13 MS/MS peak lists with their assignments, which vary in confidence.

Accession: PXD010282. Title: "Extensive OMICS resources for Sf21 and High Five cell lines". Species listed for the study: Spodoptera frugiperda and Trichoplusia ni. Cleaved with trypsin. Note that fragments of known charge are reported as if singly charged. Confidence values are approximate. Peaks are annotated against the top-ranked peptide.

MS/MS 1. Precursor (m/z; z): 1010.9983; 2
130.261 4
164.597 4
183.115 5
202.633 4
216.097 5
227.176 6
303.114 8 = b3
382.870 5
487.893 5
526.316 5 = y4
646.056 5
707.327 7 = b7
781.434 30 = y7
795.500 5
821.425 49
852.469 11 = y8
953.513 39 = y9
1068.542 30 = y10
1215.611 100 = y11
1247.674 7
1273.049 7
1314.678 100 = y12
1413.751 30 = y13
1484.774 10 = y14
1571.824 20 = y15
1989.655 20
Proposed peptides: {"GMNFSAVVFDTAPTGHTLR": "near certain, 99%"}
PTMs: none; Calculated monoisotopic mass: 2019.9836 Da; Precursor error: -0.8 ppm; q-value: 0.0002; Order not fixed by the main ion series: G1-N3, P13-G15, H16-R19

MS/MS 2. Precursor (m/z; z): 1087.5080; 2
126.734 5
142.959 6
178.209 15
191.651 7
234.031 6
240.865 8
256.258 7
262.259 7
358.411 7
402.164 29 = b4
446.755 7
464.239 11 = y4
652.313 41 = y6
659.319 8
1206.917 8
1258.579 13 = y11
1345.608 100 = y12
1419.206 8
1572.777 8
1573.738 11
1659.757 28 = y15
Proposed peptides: {"SAENISNISYNDTISTSTEK": "very likely, 90%"}
PTMs: none; Calculated monoisotopic mass: 2173.0023 Da; Precursor error: -0.4 ppm; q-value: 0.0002; From protein: Coiled-coil domain-containing protein 186 (LOC113492347, A0A7E5VBF5); Taxon: Trichoplusia ni; Order not fixed by the main ion series: S1-N4, S6-I8, Y10-I14, S15-T16, S17-K20

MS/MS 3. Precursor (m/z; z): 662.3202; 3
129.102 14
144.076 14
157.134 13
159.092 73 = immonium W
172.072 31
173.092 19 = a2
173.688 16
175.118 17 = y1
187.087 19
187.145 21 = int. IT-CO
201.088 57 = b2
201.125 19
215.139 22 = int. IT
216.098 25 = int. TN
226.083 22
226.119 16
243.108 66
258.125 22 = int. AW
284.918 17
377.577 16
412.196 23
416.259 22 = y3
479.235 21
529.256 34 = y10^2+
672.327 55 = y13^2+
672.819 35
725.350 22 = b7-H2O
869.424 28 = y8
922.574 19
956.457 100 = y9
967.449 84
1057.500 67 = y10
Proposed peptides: {"EAAWAITNATSGGSHDQIR": "very likely, 90%"}
PTMs: none; Calculated monoisotopic mass: 1983.9399 Da; Precursor error: -0.6 ppm; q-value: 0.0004; Order not fixed by the main ion series: E1-A2, A3-I6, T7-A9, G12-D16, Q17-I18

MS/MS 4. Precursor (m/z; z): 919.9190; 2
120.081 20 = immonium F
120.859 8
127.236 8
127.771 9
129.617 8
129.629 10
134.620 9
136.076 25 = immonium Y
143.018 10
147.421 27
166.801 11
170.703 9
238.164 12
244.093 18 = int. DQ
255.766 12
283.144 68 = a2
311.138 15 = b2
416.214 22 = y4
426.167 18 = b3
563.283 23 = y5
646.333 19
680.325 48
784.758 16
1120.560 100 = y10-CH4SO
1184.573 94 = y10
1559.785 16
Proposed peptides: {"FYDQTPYTIM(ox)FGPDK": "very likely, 90%"}
PTMs: oxidation on M10; Calculated monoisotopic mass: 1837.8233 Da; Precursor error: +0.1 ppm; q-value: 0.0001; Order not fixed by the main ion series: F1-Y2, Q4-T5, P6-M10, G12-K15

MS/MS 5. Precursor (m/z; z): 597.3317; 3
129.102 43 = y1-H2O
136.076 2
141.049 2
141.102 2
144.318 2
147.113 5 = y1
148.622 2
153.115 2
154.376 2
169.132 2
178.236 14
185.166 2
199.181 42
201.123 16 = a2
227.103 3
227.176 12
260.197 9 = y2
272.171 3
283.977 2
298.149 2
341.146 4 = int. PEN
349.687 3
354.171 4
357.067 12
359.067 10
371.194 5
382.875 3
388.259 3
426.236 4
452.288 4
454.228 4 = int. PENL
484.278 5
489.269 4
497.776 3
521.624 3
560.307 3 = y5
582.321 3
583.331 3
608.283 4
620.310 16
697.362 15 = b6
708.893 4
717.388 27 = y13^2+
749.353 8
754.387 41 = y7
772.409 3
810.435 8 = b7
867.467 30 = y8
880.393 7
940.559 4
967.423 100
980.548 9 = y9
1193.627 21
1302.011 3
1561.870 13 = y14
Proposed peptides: {"DIKPENLLIGHNGELK": "near certain, 99%"}
PTMs: none; Calculated monoisotopic mass: 1788.9734 Da; Precursor error: -0.1 ppm; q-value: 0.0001; From protein: Aurora kinase (LOC113508823, A0A7E5X4Y6); Taxon: Trichoplusia ni; Order not fixed by the main ion series: D1-I2, P4-N6, G10-H11, N12-E14

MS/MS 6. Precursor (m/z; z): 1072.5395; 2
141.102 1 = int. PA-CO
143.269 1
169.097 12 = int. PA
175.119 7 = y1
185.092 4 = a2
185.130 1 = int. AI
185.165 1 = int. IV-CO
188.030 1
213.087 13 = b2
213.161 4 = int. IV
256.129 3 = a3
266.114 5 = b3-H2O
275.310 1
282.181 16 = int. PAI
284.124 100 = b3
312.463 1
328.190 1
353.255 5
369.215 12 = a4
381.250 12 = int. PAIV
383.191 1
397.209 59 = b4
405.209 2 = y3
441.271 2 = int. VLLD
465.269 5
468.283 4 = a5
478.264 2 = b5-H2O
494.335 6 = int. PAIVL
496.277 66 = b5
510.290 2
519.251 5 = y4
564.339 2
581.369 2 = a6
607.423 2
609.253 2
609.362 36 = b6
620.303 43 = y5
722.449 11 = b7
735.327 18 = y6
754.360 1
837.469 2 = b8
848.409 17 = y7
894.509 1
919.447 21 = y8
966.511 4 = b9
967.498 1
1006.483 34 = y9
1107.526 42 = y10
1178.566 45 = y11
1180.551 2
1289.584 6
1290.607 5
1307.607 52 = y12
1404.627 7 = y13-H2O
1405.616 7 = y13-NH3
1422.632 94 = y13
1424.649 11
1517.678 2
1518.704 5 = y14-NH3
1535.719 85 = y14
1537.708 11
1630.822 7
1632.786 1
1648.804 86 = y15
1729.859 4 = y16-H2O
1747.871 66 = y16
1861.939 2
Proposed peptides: {"DPAIVLLDEATSALDTNTER": "near certain, 99%"}
PTMs: none; Calculated monoisotopic mass: 2143.0645 Da; Precursor error: -0.0 ppm; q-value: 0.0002; Order not fixed by the main ion series: D1-P2, T18-E19

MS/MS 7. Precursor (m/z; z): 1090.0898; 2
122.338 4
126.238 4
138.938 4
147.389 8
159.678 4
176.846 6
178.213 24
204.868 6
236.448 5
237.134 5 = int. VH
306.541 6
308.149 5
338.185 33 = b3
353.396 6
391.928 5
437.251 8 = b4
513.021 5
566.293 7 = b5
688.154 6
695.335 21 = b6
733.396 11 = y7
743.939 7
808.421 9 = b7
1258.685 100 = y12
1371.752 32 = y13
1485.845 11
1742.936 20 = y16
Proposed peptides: {"TVHVEEIIPSVIEPSFGIGR": "very likely, 90%"}
PTMs: none; Calculated monoisotopic mass: 2178.1685 Da; Precursor error: -1.6 ppm; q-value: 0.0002; From protein: Glycine--tRNA ligase (LOC113494610, A0A7E5VKI3); Taxon: Trichoplusia ni; Order not fixed by the main ion series: T1-H3, P9-E13, P14-R20

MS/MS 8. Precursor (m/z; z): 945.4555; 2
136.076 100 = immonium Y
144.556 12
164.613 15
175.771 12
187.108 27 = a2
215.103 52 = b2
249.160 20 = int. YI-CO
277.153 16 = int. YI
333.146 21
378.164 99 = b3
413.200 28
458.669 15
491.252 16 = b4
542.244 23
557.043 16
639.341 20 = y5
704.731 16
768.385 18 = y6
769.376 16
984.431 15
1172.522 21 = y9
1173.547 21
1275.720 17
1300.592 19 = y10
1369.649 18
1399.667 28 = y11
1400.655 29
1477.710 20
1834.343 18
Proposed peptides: {"DVYIVQC(cam)LMETDLYK": "near certain, 99%"}
PTMs: carbamidomethylation on C7; Calculated monoisotopic mass: 1888.8951 Da; Precursor error: +0.7 ppm; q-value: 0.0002; Order not fixed by the main ion series: D1-V2, C7-M9, T11-K15

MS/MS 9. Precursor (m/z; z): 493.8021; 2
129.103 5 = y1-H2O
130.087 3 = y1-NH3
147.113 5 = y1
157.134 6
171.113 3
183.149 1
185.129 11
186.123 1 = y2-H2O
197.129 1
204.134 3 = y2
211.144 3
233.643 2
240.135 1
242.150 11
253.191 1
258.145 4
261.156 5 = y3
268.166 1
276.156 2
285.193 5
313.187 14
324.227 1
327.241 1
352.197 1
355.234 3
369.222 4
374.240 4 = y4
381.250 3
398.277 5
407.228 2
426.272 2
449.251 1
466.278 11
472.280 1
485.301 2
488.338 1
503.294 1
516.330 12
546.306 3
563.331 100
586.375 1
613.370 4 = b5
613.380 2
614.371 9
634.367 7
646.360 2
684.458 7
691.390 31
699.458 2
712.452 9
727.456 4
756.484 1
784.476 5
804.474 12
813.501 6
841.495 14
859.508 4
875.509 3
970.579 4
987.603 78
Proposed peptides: {"RITLELGGK": "likely, 80%", "RLTELLNK": "long shot, 10%"}
More than one peptide fits the precursor and some of the fragments.

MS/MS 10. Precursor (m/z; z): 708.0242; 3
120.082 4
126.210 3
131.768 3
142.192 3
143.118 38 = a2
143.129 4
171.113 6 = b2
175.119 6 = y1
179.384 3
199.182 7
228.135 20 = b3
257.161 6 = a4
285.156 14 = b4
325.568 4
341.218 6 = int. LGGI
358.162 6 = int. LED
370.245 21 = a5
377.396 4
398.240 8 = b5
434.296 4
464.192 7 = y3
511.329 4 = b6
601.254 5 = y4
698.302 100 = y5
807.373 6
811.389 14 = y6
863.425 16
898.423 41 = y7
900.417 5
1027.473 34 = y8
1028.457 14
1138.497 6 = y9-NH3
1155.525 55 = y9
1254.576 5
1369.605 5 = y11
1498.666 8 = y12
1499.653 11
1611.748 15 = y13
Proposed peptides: {"GLGGILLEDVQESLPHC(cam)ER": "near certain, 99%"}
PTMs: carbamidomethylation on C17; Calculated monoisotopic mass: 2121.0525 Da; Precursor error: -0.8 ppm; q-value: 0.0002; Order not fixed by the main ion series: G1-L2, D9-V10, C17-E18

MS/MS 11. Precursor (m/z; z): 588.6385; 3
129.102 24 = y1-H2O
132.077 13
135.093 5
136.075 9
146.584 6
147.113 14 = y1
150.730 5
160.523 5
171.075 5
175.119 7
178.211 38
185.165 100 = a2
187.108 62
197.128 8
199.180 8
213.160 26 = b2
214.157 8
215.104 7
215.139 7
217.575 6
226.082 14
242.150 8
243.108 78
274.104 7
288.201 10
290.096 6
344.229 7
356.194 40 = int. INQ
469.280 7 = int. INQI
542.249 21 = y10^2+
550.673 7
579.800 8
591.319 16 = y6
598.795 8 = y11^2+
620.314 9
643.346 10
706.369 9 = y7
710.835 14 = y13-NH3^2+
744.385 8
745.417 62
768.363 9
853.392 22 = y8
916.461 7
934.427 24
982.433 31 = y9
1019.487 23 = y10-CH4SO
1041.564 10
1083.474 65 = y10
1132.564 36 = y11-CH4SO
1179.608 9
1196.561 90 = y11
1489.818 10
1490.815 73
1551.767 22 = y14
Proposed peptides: {"VINQILTEM(ox)DGMGAKK": "very likely, 95%"}
PTMs: oxidation on M9; Calculated monoisotopic mass: 1762.8957 Da; Precursor error: -1.2 ppm; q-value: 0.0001; Order not fixed by the main ion series: V1-I2, N3-I5, G11-K15

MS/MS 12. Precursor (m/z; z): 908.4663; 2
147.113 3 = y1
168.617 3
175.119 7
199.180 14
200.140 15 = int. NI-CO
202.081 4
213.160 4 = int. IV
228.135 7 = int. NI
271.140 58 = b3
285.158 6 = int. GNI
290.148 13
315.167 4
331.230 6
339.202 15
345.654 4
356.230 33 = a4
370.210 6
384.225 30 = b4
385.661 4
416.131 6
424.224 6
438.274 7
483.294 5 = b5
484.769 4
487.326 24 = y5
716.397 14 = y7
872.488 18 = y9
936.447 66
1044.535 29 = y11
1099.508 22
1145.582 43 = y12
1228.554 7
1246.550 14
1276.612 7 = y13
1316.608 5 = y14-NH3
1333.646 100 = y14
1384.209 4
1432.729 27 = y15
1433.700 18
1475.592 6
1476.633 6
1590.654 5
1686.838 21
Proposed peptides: {"VGNIVGMTGDGVNDGVALK": "near certain, 99%"}
PTMs: none; Calculated monoisotopic mass: 1814.9196 Da; Precursor error: -0.9 ppm; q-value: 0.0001; Order not fixed by the main ion series: V1-N3, G9-D10, G11-V12, N13-D14, G15-L18

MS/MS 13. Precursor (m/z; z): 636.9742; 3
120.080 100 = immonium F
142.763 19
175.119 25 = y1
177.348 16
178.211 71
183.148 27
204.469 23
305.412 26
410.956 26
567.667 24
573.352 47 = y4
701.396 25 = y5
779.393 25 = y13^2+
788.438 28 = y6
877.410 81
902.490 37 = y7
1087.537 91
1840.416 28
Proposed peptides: {"YGMPPQDAFNSQWLVR": "very likely, 90%"}
PTMs: none; Calculated monoisotopic mass: 1907.8989 Da; Precursor error: +1.0 ppm; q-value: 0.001; Order not fixed by the main ion series: Y1-M3, P4-F9, W13-V15